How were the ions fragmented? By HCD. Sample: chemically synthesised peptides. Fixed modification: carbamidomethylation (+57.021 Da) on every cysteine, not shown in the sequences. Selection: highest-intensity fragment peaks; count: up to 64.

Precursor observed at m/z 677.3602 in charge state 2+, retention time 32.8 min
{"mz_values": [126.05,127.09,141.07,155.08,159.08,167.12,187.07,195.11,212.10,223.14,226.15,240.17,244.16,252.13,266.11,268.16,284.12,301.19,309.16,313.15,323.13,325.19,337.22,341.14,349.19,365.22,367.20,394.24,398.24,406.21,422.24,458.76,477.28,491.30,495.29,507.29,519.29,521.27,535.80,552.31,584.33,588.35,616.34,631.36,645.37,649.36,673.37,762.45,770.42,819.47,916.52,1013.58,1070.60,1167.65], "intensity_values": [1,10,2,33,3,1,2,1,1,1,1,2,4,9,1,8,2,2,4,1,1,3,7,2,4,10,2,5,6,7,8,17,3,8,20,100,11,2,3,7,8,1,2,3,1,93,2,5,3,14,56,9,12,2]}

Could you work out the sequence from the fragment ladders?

The precursor, m/z 677.3602 with charge state 2+, has neutral mass 1352.706 Da.

y ions, from the C-terminus, starting at water plus a proton (19.018):
y2 244.16: +225.14 = a gap that may be K + P (this step gives no order)
y3 301.19: +57.03 = G
y4 398.24: +97.05 = P
y5 495.29: +97.05 = P
y6 552.31: +57.02 = G
y7 649.36: +97.05 = P
y8 762.45: +113.09 = L/I
y9 819.47: +57.02 = G
y10 916.52: +97.05 = P
y11 1013.58: +97.06 = P
y12 1070.60: +57.02 = G
y13 1167.65: +97.05 = P
From the last y ion to the intact peptide (MH+): 186.06 = a gap that may be W, or A + D, or E + G (this step gives no order)

b-ion ladder, read starting at the N-terminus, from a single proton (1.007):
b? 187.07: +186.06 = a gap that may be W, or A + D, or E + G (this step gives no order)
b? 284.12: +97.05 = P
b? 341.14: +57.02 = G

Partial sequence: [186.06]PGPPGLPGPPG[225.14]. L stands for leucine or isoleucine, which have the same mass.

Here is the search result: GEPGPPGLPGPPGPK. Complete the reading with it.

186.06 Da is GE, whose residues add up to 186.064.
225.14 Da is PK, whose residues add up to 225.148.
Whole peptide: calculated 1352.709 Da, measured 1352.706.

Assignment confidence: near certain
Marked peaks: int(PG-CO) (127.09) | int(PG) (155.08) | a2 (159.08) | int(PP-CO) (167.12) | b2 (187.07) | int(PP) (195.11) | y2-H2O (226.15) | y2 (244.16) | int(PGP) (252.13) | b3-H2O (266.11) | int(PGL) (268.16) | b3 (284.12) | y3 (301.19) | int(GPPG) (309.16) | a4 (313.15) | b4-H2O (323.13) | y7++ (325.19) | b4 (341.14) | int(PGPP) (349.19) | int(PPGL) (365.22) | y4 (398.24) | int(PGPPG) (406.21) | int(PGLPG) (422.24) | y10++ (458.76) | y5 (495.29) | y11++ (507.29) | int(PGPPGL) (519.29) | y12++ (535.80) | y6 (552.31) | y13++ (584.33) | y7 (649.36) | y8 (762.45) | y9 (819.47) | y10 (916.52) | y11 (1013.58) | y12 (1070.60) | y13 (1167.65)